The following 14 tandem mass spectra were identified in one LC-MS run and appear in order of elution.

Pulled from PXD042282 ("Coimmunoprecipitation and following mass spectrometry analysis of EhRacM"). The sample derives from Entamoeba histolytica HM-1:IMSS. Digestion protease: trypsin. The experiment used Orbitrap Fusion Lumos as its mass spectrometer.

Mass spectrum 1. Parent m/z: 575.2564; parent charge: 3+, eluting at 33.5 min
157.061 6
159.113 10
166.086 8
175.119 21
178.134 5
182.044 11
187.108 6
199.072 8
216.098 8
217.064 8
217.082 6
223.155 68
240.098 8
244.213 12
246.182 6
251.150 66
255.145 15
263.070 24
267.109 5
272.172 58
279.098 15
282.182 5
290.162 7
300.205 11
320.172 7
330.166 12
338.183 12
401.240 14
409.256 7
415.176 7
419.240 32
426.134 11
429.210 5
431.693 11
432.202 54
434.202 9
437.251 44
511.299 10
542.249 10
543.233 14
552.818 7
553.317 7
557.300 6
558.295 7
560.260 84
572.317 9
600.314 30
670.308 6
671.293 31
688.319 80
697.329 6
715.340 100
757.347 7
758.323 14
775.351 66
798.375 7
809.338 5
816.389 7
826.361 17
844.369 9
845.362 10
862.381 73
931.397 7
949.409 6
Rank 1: HISVYDM(+15.99)SSQQC(+57.02)PR, probability 99%
Modified residues: oxidation on M7 and carbamidomethylation on C12
Chemical formula: C70H110N22O25S2
Precursor error: +1.1 ppm
Intensity explained: 83%
Protein: Protein transport protein SEC23 (EHI_175480, A0A8U0WPJ2)
Fragment ions: 715.340 [b6], 560.260 [y4], 688.319 [y5], 862.381 [b7], 223.155 [a2], 251.150 [b2], 775.351 [y6], 272.172 [y2], 432.202 [y3], 437.251 [b4], 419.240 [b4-H2O], 671.293 [y5-NH3], 600.314 [b5], 263.070 [int(DM(+15.99))], 175.119 [y1], 255.145 [y2-NH3], 279.098 [int(YD)], 758.323 [y6-NH3], 543.233 [y4-NH3], 338.183 [b3], 431.693 [b7^2], 426.134 [int(YDM(+15.99))], 542.249 [y4-H2O], 845.362 [y7-NH3], 159.113 [int(SV-CO)], 844.369 [b7-H2O], 572.317 [a5], 216.098 [int(SQ)], 415.176 [y3-NH3], 757.347 [y6-H2O], 320.172 [b3-H2O], 931.397 [b8-H2O], 409.256 [a4], 798.375 [b7-CH4SO], 697.329 [b6-H2O], 187.108 [int(SV)], 949.409 [b8]

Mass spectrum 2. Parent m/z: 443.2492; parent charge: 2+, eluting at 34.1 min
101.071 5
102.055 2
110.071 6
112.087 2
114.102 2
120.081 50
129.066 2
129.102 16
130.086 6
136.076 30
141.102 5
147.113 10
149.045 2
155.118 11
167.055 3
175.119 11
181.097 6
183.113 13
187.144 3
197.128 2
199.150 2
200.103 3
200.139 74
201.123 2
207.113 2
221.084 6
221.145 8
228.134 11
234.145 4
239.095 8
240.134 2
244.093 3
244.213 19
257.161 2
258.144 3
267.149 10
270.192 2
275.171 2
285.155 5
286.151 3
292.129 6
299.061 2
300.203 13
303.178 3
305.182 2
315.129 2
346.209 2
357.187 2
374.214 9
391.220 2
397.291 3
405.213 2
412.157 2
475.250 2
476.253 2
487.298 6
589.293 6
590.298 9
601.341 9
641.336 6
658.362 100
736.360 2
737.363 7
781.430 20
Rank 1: NIGNLAQR, probability 99%
Modified residues: none
Chemical formula: C36H64N14O12
Precursor error: +1.2 ppm
Intensity explained: 43%
Protein: methionine--tRNA ligase (EHI_079860, C4M2K7)
Fragment ions: 658.362 [y6], 200.139 [a2], 175.119 [y1], 228.134 [b2], 601.341 [y5], 374.214 [y3], 487.298 [y4], 641.336 [y6-NH3], 101.071 [imm. Q], 285.155 [b3], 303.178 [y2], 200.103 [int(AQ)], 286.151 [y2-NH3], 357.187 [y3-NH3], 257.161 [a3], 112.087 [imm. R-NH3]
Probable second peptide in the scan: FFNEAQK, charge 2, m/z 442.22; its peaks: 147.113 [y1], 275.171 [y2], 346.209 [y3], 475.250 [y4], 589.293 [y5], 736.360 [y6]

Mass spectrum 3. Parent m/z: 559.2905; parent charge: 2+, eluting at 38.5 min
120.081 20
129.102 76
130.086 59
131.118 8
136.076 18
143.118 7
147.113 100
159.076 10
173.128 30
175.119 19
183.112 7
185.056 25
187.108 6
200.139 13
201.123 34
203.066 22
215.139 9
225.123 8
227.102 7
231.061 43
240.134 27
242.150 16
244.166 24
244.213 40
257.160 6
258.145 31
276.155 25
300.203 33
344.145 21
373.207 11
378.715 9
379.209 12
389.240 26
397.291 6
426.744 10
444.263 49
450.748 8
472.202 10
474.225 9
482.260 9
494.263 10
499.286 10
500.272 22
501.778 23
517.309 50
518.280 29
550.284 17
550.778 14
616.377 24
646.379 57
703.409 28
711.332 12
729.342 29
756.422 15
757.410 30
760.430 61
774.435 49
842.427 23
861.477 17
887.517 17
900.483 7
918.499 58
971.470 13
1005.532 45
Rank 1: DDLQKELEK, probability 99%
Modified residues: none
Chemical formula: C47H80N12O19
Precursor error: +0.2 ppm
Intensity explained: 55%
Protein: Myosin heavy chain (EHI_110180, C4LU72)
Fragment ions: 147.113 [y1], 129.102 [y1-H2O], 130.086 [y1-NH3], 646.379 [y5], 774.435 [y6], 444.263 [y7^2], 231.061 [b2], 258.145 [y2-H2O], 757.410 [y6-NH3], 729.342 [b6], 518.280 [y4], 389.240 [y3], 276.155 [y2], 501.778 [y8^2], 842.427 [b7], 203.066 [a2], 500.272 [y4-H2O], 344.145 [b3], 887.517 [y7], 550.284 [precursor-H2O^2], 242.150 [int(LQ)], 756.422 [y6-H2O], 550.778 [precursor-NH3^2], 971.470 [b8], 711.332 [b6-H2O], 379.209 [y6-NH3^2], 499.286 [int(LQKE)], 472.202 [b4], 378.715 [y6-H2O^2], 257.160 [int(QK)]
Probable second peptide in the scan: LSGTGSVGATIR, charge 2, m/z 559.81; its peaks: 175.119 [y1], 201.123 [b2], 517.309 [y5], 616.377 [y6], 703.409 [y7], 760.430 [y8], 861.477 [y9], 918.499 [y10], 1005.532 [y11]

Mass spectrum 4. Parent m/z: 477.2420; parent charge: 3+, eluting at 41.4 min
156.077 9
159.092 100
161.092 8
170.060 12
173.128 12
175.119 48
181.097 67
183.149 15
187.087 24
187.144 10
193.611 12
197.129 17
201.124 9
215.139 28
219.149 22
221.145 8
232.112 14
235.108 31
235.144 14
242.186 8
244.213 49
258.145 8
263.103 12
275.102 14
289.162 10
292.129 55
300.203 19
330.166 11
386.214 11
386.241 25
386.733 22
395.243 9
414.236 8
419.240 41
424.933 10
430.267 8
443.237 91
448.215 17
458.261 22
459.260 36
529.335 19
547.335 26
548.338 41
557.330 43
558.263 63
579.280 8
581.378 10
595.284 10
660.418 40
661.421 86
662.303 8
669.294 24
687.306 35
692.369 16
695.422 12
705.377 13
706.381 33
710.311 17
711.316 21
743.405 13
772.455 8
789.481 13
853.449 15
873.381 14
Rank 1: KTEVVWEDGPNR, probability 99%
Modified residues: none
Chemical formula: C62H96N18O21
Precursor error: +3.1 ppm
Intensity explained: 34%
Protein: 4-alpha-glucanotransferase (EHI_084680, C4M1J9)
Fragment ions: 159.092 [imm. W], 443.237 [y4], 558.263 [y5], 175.119 [y1], 557.330 [b5], 687.306 [y6], 669.294 [y6-H2O], 458.261 [b4], 529.335 [a5], 873.381 [y7], 743.405 [b6], 193.611 [y3^2], 330.166 [int(TEV)], 386.214 [y3], 289.162 [y2], 430.267 [a4]

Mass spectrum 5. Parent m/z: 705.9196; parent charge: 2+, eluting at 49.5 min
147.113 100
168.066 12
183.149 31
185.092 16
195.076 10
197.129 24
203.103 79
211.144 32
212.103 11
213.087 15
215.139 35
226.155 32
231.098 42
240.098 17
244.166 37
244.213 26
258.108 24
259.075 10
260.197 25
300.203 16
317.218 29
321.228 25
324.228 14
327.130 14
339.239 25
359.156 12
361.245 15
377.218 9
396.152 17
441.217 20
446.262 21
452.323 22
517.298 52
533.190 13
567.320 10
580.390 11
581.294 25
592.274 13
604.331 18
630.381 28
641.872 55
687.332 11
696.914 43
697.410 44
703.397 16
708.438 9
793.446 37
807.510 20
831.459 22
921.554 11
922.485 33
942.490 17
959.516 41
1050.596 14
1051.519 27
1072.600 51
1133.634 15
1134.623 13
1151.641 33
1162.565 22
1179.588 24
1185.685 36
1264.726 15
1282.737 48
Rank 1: KPLLQQVNETIK, probability 99%
Modified residues: none
Chemical formula: C63H111N17O19
Precursor error: +0.3 ppm
Intensity explained: 56%
Fragment ions: 147.113 [y1], 641.872 [y11^2], 1072.600 [y9], 1282.737 [y11], 697.410 [precursor-NH3^2], 696.914 [precursor-H2O^2], 959.516 [y8], 1185.685 [y10], 215.139 [int(TI)], 1151.641 [b10], 211.144 [int(PL)], 226.155 [b2], 183.149 [int(PL-CO)], 260.197 [y2], 339.239 [b3], 321.228 [b3-H2O], 197.129 [int(TI-H2O)], 452.323 [b4], 831.459 [y7], 807.510 [b7], 604.331 [y5], 942.490 [y8-NH3], 703.397 [y6], 361.245 [y3], 1133.634 [b10-H2O], 1264.726 [b11], 1050.596 [b9], 324.228 [int(PLL)], 1134.623 [b10-NH3], 921.554 [b8], 567.320 [b10-H2O^2], 708.438 [b6]
Probable second peptide in the scan: TEQEEYIAEGIK, charge 2, m/z 705.34; its peaks: 231.098 [b2], 317.218 [y3], 359.156 [b3], 446.262 [y4], 517.298 [y5], 630.381 [y6], 793.446 [y7], 922.485 [y8], 1179.588 [y10]

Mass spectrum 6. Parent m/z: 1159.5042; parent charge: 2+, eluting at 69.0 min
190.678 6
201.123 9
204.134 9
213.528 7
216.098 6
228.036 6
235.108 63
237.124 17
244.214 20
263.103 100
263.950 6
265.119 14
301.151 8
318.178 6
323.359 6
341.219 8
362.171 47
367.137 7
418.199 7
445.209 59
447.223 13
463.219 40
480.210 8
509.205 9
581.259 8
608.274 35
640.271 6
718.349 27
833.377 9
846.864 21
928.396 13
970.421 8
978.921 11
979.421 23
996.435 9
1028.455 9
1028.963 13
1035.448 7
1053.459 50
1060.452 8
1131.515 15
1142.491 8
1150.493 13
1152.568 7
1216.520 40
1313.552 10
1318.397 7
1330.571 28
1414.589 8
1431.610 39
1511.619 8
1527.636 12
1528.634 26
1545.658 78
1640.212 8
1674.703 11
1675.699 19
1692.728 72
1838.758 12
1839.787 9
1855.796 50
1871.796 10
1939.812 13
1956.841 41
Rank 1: DFVTYFNTNYGYDRDENGK, probability 99%
Modified residues: none
Chemical formula: C103H140N26O36
Precursor error: +0.6 ppm
Intensity explained: 86%
Protein: protein disulfide-isomerase (EHI_071590, C4MB38)
Fragment ions: 263.103 [b2], 1545.658 [y13], 1692.728 [y14], 235.108 [a2], 445.209 [b4-H2O], 1053.459 [y9], 1855.796 [y15], 362.171 [b3], 1956.841 [y16], 463.219 [b4], 1216.520 [y10], 1431.610 [y12], 608.274 [b5-H2O], 1330.571 [y11], 718.349 [y6], 1528.634 [y13-NH3], 979.421 [y8-NH3], 846.864 [y14^2], 1675.699 [y14-NH3], 237.124 [int(TY-CO)], 265.119 [int(TY)], 1028.963 [y17^2 iso1], 1150.493 [precursor-H2O^2], 1939.812 [y16-NH3], 447.223 [y4], 928.396 [y15^2], 1838.758 [y15-NH3], 1527.636 [y13-H2O], 1674.703 [y14-H2O], 978.921 [y16^2], 1313.552 [y11-NH3], 1871.796 [b15], 996.435 [y8], 833.377 [y7], 204.134 [y2], 1028.455 [y17^2], 201.123 [int(VT)], 1414.589 [y12-NH3], 301.151 [y3-NH3], 970.421 [b8-H2O], 1035.448 [y9-H2O], 318.178 [y3], 216.098 [int(NT)]

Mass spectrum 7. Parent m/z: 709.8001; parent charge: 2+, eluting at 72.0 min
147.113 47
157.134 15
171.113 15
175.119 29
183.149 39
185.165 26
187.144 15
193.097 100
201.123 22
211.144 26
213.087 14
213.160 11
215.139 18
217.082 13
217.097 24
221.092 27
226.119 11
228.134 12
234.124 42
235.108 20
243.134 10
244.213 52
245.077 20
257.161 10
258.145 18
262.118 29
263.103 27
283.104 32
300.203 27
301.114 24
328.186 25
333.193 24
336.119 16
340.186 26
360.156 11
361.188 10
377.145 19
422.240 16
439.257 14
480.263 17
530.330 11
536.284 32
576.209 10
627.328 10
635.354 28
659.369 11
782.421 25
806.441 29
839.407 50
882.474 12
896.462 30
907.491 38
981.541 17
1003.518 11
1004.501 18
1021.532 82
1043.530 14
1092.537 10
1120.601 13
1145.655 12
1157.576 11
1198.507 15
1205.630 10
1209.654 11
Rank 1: GYDEDPDFFWK, probability 99%
Modified residues: none
Chemical formula: C68H83N13O21
Precursor error: +2.1 ppm
Intensity explained: 22%
Protein: Exocyst complex component sec10, putative (EHI_099810, C4M6G1)
Fragment ions: 193.097 [a2], 839.407 [y6], 147.113 [y1], 221.092 [b2], 333.193 [y2], 480.263 [y3], 336.119 [b3], 1198.507 [y9], 360.156 [int(PDF)], 627.328 [y4]
Probable second peptide in the scan: FDNFNFVNFQK, charge 2, m/z 710.34; its peaks: 263.103 [b2], 377.145 [b3], 422.240 [y3], 536.284 [y4], 635.354 [y5], 782.421 [y6], 896.462 [y7], 1043.530 [y8], 1157.576 [y9]

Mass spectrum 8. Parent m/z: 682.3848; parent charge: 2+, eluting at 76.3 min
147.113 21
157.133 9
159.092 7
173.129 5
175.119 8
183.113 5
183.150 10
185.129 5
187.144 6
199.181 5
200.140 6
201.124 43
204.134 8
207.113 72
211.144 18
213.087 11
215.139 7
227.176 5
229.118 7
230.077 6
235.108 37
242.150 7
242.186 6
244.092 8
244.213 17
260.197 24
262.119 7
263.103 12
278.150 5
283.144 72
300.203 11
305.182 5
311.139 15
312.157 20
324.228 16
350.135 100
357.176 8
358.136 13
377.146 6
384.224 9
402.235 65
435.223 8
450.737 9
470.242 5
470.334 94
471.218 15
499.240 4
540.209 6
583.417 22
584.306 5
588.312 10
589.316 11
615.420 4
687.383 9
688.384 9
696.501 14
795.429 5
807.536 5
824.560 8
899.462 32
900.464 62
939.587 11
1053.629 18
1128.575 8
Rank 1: YFNDQIIPILK, probability 99%
Modified residues: none
Chemical formula: C66H102N14O17
Precursor error: +0.2 ppm
Intensity explained: 34%
Protein: Uncharacterized protein (EHI_008450, C4M0M1)
Fragment ions: 470.334 [y4], 283.144 [a2], 260.197 [y2], 583.417 [y5], 147.113 [y1], 1053.629 [y9], 324.228 [int(IIP)], 311.139 [b2], 471.218 [int(NDQI)], 696.501 [y6], 358.136 [int(NDQ)], 939.587 [y8], 824.560 [y7], 357.176 [int(DQI)], 540.209 [b4], 242.186 [y2-H2O], 377.146 [int(FND)], 807.536 [y7-NH3]

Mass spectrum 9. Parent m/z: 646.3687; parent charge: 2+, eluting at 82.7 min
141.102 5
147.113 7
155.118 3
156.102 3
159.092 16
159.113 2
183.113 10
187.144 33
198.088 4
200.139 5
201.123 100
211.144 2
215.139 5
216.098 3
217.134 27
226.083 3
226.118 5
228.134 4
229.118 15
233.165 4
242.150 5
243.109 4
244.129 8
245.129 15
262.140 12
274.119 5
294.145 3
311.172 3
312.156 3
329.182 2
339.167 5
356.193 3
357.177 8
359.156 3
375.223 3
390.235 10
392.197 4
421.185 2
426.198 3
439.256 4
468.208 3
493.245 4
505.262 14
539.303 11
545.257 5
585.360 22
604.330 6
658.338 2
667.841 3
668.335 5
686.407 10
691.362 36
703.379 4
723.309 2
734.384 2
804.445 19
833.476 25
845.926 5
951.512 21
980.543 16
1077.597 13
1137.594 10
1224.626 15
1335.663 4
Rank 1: TIPFFTPLIDK, probability 99%
Modified residues: none
Chemical formula: C64H98N12O16
Precursor error: +0.4 ppm
Intensity explained: 29%
Protein: Protein SEY1 homolog 2 (EHI_054180, C4M6U3)
Fragment ions: 187.144 [a2], 833.476 [y7], 585.360 [y5], 980.543 [y8], 1077.597 [y9], 262.140 [y2], 539.303 [y9^2], 686.407 [y6], 244.129 [y2-H2O], 147.113 [y1], 215.139 [b2], 493.245 [int(PFFT)], 703.379 [int(PFFTPL)], 392.197 [int(PFF)], 439.256 [int(PLID)], 375.223 [y3]
Probable second peptide in the scan: DLQNLQSWFISVDKDK, charge 3, m/z 646.00; its peaks: 229.118 [b2], 357.177 [b3], 390.235 [y3], 505.262 [y4], 604.330 [y5], 691.362 [y6], 804.445 [y7], 951.512 [y8], 1137.594 [y9], 1224.626 [y10]

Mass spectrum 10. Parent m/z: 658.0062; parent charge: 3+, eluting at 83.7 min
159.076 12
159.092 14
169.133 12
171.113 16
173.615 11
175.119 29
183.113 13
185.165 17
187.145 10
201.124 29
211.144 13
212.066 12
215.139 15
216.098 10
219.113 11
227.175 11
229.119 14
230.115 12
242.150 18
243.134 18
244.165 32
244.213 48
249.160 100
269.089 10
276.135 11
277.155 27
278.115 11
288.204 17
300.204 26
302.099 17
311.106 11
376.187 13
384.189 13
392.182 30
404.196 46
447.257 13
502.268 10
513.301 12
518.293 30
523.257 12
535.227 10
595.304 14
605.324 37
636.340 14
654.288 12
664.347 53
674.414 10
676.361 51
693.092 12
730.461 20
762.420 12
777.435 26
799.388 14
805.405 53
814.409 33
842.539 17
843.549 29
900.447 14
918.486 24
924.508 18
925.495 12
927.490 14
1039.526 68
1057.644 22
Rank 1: YNTQFISSLLEASASNVK, probability 90%
Modified residues: none
Chemical formula: C87H138N22O30
Precursor error: +0.9 ppm
Intensity explained: 17%
Protein: Uncharacterized protein (EHI_073310, C4LXJ6)
Fragment ions: 805.405 [y8], 676.361 [y7], 605.324 [y6], 518.293 [y5], 918.486 [y9], 447.257 [y4], 654.288 [b5], 278.115 [b2]

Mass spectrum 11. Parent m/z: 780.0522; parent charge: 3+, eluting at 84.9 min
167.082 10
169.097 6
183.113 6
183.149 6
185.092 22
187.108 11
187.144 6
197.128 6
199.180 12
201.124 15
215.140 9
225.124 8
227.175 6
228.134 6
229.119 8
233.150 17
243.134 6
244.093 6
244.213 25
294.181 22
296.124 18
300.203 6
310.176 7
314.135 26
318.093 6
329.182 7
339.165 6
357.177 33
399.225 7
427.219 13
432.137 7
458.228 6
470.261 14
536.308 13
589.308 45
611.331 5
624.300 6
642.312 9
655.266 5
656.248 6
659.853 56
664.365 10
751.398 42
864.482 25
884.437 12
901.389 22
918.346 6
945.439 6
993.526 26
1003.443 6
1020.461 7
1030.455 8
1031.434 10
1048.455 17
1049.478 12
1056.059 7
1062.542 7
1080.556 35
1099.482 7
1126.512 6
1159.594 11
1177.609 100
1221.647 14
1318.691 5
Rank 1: IDQLNSDDFIPSEISQLEFK, probability 99%
Modified residues: none
Chemical formula: C104H160N24O37
Precursor error: -1.2 ppm
Intensity explained: 69%
Protein: protein disulfide-isomerase (EHI_133970, C4M1M6)
Fragment ions: 1177.609 [y10], 589.308 [y10^2], 751.398 [y6], 1080.556 [y9], 357.177 [b3], 993.526 [y8], 314.135 [int(PSE)], 864.482 [y7], 901.389 [b8], 294.181 [y2], 185.092 [int(PS)], 296.124 [int(PSE-H2O)], 1048.455 [b9], 201.124 [a2], 470.261 [b4], 536.308 [y4], 427.219 [int(IPSE)], 1159.594 [y10-H2O], 664.365 [y5], 1031.434 [b9-NH3], 167.082 [int(PS-H2O)], 215.140 [int(EI-CO)], 642.312 [int(PSEISQ)], 1030.455 [b9-H2O], 229.119 [b2], 225.124 [int(EI-H2O)], 1020.461 [a9], 432.137 [int(NSDD)], 1062.542 [y9-H2O], 329.182 [a3], 228.134 [int(LN)], 243.134 [int(EI)], 318.093 [int(SDD)], 244.093 [int(DQ)], 339.165 [b3-H2O], 458.228 [int(EISQ)]

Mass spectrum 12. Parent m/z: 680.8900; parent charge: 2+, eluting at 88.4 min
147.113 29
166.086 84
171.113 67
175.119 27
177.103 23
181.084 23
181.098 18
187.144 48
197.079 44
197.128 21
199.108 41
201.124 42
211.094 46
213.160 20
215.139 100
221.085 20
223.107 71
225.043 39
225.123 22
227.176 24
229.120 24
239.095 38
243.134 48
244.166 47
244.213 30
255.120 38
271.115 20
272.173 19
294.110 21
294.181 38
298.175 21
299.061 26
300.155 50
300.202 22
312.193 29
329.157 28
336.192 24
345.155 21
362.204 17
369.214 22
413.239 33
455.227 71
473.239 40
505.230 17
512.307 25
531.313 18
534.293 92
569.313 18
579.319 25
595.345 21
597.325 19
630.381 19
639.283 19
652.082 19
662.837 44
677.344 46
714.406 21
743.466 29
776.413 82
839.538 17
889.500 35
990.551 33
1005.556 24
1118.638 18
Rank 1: ELIDFIVSSLPK, probability 99%
Modified residues: none
Chemical formula: C64H105N13O19
Precursor error: +0.4 ppm
Intensity explained: 16%
Protein: SPRY domain-containing protein (EHI_119370, C4M4Y5)
Fragment ions: 215.139 [a2], 243.134 [b2], 244.166 [y2], 147.113 [y1], 743.466 [y7], 1005.556 [y9], 225.123 [b2-H2O], 630.381 [y6], 1118.638 [y10], 531.313 [y5]

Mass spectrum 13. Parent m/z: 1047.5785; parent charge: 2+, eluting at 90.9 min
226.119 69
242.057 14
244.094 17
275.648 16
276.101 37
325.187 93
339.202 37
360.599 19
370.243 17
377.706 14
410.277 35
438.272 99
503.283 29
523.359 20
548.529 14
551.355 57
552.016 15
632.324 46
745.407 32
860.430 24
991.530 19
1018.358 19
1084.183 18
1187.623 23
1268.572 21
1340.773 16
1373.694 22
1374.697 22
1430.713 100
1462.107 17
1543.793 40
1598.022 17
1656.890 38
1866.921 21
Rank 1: IPQVLLGWDVLDIEDQLK, probability 99%
Modified residues: none
Chemical formula: C97H156N22O29
Precursor error: +0.8 ppm
Intensity explained: 75%
Protein: Queuosine 5'-phosphate N-glycosylase/hydrolase (EHI_098190, C4LXA2)
Fragment ions: 1430.713 [y12], 438.272 [b4], 325.187 [int(PQV)], 226.119 [int(PQ)], 551.355 [b5], 632.324 [y5], 1543.793 [y13], 1656.890 [y14], 339.202 [b3], 410.277 [a4], 745.407 [y6], 503.283 [y4], 860.430 [y7], 1187.623 [y10], 1374.697 [y11 iso1], 1373.694 [y11], 523.359 [a5], 370.243 [y3-H2O], 244.094 [int(DQ)]

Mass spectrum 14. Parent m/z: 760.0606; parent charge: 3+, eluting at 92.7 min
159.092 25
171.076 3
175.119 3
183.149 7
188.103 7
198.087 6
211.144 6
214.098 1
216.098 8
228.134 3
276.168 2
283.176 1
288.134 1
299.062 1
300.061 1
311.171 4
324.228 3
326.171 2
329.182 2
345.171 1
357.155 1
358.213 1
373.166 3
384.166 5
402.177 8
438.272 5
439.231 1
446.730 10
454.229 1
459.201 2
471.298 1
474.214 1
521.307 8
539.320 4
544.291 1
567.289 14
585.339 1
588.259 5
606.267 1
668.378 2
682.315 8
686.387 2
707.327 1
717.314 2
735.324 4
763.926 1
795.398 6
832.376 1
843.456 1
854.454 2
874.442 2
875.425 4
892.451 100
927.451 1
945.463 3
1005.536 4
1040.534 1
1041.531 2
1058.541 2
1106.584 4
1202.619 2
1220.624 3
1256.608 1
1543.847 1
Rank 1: NTWWFPLLNTIPLDQYTR, probability 99%
Modified residues: none
Chemical formula: C109H156N26O28
Precursor error: +0.8 ppm
Intensity explained: 90%
Protein: EF-hand calcium-binding domain containing protein (EHI_060740, C4MBE2)
Fragment ions: 892.451 [y7], 159.092 [imm. W], 567.289 [y4], 446.730 [y7^2], 216.098 [b2], 402.177 [b3], 682.315 [y5], 183.149 [int(PL-CO)], 188.103 [a2], 211.144 [int(PL)], 795.398 [y6], 198.087 [b2-H2O], 438.272 [int(PLLN)], 384.166 [b3-H2O], 588.259 [b4], 875.425 [y7-NH3], 311.171 [int(LNT-H2O)], 539.320 [int(PLLNT)], 1106.584 [y9], 1005.536 [y8], 735.324 [b5], 1220.624 [y10], 324.228 [int(PLL)], 373.166 [int(WW)], 945.463 [b7], 228.134 [int(LN)], 175.119 [y1], 717.314 [b5-H2O], 326.171 [int(PLD)], 329.182 [int(LNT)], 1058.541 [b8], 276.168 [y2], 874.442 [y7-H2O], 1202.619 [y10-H2O], 454.229 [int(PLDQ)], 1040.534 [b8-H2O], 345.171 [int(WW-CO)], 474.214 [int(TWW)], 832.376 [b6], 927.451 [b7-H2O], 439.231 [y3], 288.134 [int(TW)], 544.291 [int(WFPL)], 707.327 [a5], 1543.847 [y13], 1256.608 [b10-NH3], 358.213 [int(FPL)], 471.298 [int(FPLL)]